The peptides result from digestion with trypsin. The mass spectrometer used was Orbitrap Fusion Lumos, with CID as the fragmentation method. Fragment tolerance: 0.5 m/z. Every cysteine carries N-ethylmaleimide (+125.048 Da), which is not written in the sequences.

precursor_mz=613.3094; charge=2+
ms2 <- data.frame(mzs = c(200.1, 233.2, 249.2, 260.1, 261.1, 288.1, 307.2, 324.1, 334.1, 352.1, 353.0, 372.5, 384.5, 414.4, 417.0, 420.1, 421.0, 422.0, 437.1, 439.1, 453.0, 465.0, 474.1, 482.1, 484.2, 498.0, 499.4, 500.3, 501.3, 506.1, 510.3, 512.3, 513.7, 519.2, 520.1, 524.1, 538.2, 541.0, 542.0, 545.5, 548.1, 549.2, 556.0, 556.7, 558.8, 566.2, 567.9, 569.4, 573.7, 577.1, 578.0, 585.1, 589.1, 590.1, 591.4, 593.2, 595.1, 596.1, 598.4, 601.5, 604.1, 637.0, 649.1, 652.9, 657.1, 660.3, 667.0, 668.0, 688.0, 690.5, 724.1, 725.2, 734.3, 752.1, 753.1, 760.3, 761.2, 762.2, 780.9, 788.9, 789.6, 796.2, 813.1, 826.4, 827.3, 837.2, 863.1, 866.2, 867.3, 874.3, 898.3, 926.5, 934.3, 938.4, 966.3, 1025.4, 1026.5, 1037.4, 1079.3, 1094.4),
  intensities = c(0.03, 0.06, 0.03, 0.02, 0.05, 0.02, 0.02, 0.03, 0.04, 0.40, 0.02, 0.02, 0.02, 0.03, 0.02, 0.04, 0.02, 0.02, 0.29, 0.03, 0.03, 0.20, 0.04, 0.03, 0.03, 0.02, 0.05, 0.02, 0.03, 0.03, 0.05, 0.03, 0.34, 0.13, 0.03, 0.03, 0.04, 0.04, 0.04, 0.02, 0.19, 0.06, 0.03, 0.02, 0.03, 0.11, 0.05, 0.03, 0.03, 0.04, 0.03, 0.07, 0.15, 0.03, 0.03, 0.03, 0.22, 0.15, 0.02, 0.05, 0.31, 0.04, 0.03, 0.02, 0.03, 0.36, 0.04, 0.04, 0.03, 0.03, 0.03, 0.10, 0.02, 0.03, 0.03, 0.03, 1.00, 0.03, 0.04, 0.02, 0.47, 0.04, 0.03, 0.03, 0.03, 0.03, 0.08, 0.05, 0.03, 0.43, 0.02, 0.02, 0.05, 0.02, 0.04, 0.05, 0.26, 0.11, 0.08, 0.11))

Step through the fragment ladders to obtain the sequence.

Precursor m/z 613.3094, charge 2+, neutral mass 1224.604 Da.

We read the y series from the C-terminus, starting from water plus a proton (19.018):
y2 260.1: +241.1 = a gap consistent with K/Q + L/I
y4 474.1: +214.0 = a gap consistent with D + V, or L/I + T
y5 589.1: +115.0 = D
y6 660.3: +71.2 = A
y7 761.2: +100.9 = T
y8 874.3: +113.1 = L/I
y9 1037.4: +163.1 = Y
y10 1094.4: +57.0 = G
From the last y ion to the whole peptide (MH+): 131.2 = M

From a start of one proton (1.007), the b ions read from the N-terminal end:
b ion 352.1: +351.1 = a gap, left open
b ion 465.0: +112.9 = L/I
b ion 566.2: +101.2 = T
b ion 637.0: +70.8 = A
b ion 752.1: +115.1 = D
b ion 966.3: +214.2 = a gap consistent with D + V, or L/I + T
b ion 1079.3: +113.0 = L/I
What remains between the final b ion and the whole peptide (MH+, less water)? 128.3 = K/Q

Combined: MGYLTAD[214.2]L(K/Q). These steps give only the mass of each gap. I and L are not distinguished.

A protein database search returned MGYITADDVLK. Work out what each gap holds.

DV weighs 214.095, for the gap of 214.2.
Whole peptide: calculated 1224.606 Da, measured 1224.604.

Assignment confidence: very strong
Explained peaks: {"y7": 761.2, "y8": 874.3, "b3": 352.1, "y6": 660.3, "prec-H2O++": 604.1, "a4": 437.1, "b4": 465.0, "b5-H2O": 548.1, "y5": 589.1, "y9++": 519.2, "b5": 566.2, "y10": 1094.4, "y9": 1037.4, "b10": 1079.3, "b5-H2O 13C": 549.2, "b6": 637.0, "b9": 966.3, "y4": 474.1, "b7": 752.1, "y5 13C": 590.1, "a3": 324.1, "y7 13C": 762.2, "y2": 260.1, "b3 13C": 353.0}